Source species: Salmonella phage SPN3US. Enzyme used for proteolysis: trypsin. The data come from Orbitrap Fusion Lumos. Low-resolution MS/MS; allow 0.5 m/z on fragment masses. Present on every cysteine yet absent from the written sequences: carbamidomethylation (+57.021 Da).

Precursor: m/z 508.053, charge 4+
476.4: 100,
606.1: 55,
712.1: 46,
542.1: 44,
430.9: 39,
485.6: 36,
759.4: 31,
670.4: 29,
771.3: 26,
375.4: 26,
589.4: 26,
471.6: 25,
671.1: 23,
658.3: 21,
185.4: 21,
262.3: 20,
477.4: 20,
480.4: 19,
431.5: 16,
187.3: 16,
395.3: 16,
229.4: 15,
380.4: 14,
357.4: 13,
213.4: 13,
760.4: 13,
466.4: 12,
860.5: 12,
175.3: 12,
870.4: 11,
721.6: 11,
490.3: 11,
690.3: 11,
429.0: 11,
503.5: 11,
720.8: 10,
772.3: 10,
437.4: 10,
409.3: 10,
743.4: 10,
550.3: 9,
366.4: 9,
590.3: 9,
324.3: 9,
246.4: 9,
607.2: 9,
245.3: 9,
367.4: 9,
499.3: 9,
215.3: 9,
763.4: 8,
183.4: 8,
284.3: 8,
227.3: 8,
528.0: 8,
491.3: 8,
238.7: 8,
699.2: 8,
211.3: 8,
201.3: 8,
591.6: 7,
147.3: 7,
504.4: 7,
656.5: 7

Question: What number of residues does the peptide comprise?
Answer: Peptide length = 18 residues.

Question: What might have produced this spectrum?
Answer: LVVRPGHPLLQETITLSR 99%

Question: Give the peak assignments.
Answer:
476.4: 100 [y4],
606.1: 55 [b11^2],
712.1: 46 [b13-18^2],
542.1: 44 [b10^2],
430.9: 39 [?],
485.6: 36 [b9^2],
759.4: 31 [b7],
670.4: 29 [?],
771.3: 26 [?],
375.4: 26 [y3],
589.4: 26 [y5],
471.6: 25 [?],
671.1: 23 [?],
658.3: 21 [?],
185.4: 21 [?],
262.3: 20 [y2],
477.4: 20 [y4+i],
480.4: 19 [?],
431.5: 16 [?],
187.3: 16 [?],
395.3: 16 [?],
229.4: 15 [?],
380.4: 14 [b7^2],
357.4: 13 [?],
213.4: 13 [b2],
760.4: 13 [b7+i],
466.4: 12 [?],
860.5: 12 [?],
175.3: 12 [y1],
870.4: 11 [?],
721.6: 11 [?],
490.3: 11 [?],
690.3: 11 [y6],
429.0: 11 [b8^2],
503.5: 11 [?],
720.8: 10 [?],
772.3: 10 [?],
437.4: 10 [?],
409.3: 10 [?],
743.4: 10 [?],
550.3: 9 [?],
366.4: 9 [?],
590.3: 9 [y5+i],
324.3: 9 [?],
246.4: 9 [?],
607.2: 9 [?],
245.3: 9 [?],
367.4: 9 [?],
499.3: 9 [?],
215.3: 9 [?],
763.4: 8 [?],
183.4: 8 [?],
284.3: 8 [a3],
227.3: 8 [?],
528.0: 8 [?],
491.3: 8 [?],
238.7: 8 [y4^2],
699.2: 8 [?],
211.3: 8 [?],
201.3: 8 [?],
591.6: 7 [?],
147.3: 7 [?],
504.4: 7 [?],
656.5: 7 [?]